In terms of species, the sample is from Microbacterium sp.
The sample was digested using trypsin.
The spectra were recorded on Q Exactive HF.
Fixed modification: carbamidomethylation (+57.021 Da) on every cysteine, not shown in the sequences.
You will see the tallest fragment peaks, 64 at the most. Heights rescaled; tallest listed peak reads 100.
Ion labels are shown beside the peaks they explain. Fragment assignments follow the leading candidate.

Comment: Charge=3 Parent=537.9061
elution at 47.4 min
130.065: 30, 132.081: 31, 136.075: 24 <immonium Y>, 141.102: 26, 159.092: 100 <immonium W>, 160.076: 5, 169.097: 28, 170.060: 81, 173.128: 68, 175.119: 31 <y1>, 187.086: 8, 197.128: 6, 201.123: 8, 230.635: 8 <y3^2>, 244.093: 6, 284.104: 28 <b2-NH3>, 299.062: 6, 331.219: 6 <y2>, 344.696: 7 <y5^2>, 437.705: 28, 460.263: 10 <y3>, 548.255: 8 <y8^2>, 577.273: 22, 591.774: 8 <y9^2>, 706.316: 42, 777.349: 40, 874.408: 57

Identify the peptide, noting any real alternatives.
1. WNESYEDIDERR, probability 99%
Another precursor seems to contribute: SIPAEESWR, 2+, precursor 537.76. Ions: b2 (201.123), y4 (577.273), y5 (706.316), y6 (777.349), y7 (874.408)